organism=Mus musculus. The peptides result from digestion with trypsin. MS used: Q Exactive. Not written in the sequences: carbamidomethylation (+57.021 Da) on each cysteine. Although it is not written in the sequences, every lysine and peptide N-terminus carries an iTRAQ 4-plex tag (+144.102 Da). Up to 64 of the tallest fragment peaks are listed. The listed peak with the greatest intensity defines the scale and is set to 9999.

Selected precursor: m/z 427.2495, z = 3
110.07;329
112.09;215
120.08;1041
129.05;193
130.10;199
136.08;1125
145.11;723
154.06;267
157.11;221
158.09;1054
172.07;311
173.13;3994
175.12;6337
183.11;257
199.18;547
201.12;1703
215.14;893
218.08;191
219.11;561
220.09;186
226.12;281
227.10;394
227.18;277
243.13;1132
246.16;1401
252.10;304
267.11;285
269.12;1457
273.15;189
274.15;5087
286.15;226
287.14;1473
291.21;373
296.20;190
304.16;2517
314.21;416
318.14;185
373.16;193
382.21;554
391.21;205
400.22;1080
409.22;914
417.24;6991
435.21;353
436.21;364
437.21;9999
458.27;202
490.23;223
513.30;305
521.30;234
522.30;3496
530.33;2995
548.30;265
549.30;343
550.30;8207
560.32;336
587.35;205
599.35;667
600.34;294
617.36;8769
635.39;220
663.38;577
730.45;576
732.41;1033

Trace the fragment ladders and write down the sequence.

Charge 3+ and m/z 427.2495 put the neutral mass of the precursor at 1278.727 Da.

y series | from C-terminus | start H2O + H+ (19.018):
y1 175.12: +156.10 = R
y2 304.16: +129.04 = E
y3 417.24: +113.08 = L/I
y4 530.33: +113.09 = L/I
y5 617.36: +87.03 = S
y6 730.45: +113.09 = L/I
Spacing between the final y ion and MH+: 549.28 = an unread stretch

b-ion ladder, read starting at the N-terminus, from a single proton (1.007):
b1 274.15: +273.14 = E with the terminal +144.10
b2 437.21: +163.06 = Y
b3 550.30: +113.09 = L/I
b4 663.38: +113.08 = L/I

Peptide match EYLISLLER; calc. mass 1278.731 Da. The steps do not tell L from I, so the letters chosen there are not shown by the ladders.

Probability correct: 0.99
What each peak is: y_1 at 175.12, y_2 at 304.16, y_3 at 417.24, y_4 at 530.33, y_5 at 617.36, y_6 at 730.45, b_1 at 274.15, b_2 at 437.21, b_3 at 550.30, b_4 at 663.38, y_1-H2O at 157.11, y_1-NH3 at 158.09, y_2-H2O at 286.15, y_2-NH3 at 287.14, y_3-NH3 at 400.22, y_4-NH3 at 513.30, y_5-H2O at 599.35, y_5-NH3 at 600.34, b_5-H2O at 732.41, a_1 at 246.16, a_2 at 409.22, a_3 at 522.30, a_4 at 635.39, int(IS-CO) at 173.13, int(IS-H2O) at 183.11, int(LI-CO) at 199.18, int(IS) at 201.12, int(LE-CO) at 215.14, int(LI) at 227.18, int(LE) at 243.13, int(LIS-H2O) at 296.20, int(LIS) at 314.21, imm(R-NH3) at 112.09, imm(Y) at 136.08, cleaved tag at 145.11